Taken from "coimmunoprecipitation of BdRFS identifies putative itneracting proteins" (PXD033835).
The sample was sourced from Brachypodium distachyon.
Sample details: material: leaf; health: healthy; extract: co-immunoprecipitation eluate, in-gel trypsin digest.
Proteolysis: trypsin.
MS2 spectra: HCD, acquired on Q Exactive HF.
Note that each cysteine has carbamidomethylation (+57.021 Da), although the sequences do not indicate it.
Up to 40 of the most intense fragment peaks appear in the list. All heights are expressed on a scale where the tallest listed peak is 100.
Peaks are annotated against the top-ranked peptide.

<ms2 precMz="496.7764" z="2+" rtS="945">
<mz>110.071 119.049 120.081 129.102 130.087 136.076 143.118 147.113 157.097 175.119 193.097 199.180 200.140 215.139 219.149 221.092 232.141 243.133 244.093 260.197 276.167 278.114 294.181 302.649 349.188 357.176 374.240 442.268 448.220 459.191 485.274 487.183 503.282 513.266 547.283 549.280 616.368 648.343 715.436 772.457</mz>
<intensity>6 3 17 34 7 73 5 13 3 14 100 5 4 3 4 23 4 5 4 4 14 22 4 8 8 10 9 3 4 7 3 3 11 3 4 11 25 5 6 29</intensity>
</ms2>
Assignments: y1-H2O = 129.10 | y1-NH3 = 130.09 | immonium Y = 136.08 | y1 = 147.11 | int(GV) = 157.10 | a2 = 193.10 | int(IE-CO) = 215.14 | b2 = 221.09 | int(IE) = 243.13 | int(EN) = 244.09 | y2 = 260.20 | b3 = 278.11 | int(IEN) = 357.18 | y3 = 374.24 | y4-H2O = 485.27 | y4 = 503.28 | y5 = 616.37 | y6 = 715.44 | y7 = 772.46
Hits:
1) GYGVIENIK: 99%
Elemental formula: C45H73N11O14
Mass error: +4.4 ppm
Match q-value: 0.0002
Protein match: Peroxidase (LOC100833944, I1GR63)
Location: 95-103
Protein's organism: Brachypodium distachyon
Neutral mass: 991.538 Da
Order not shown by the fragments: G1-Y2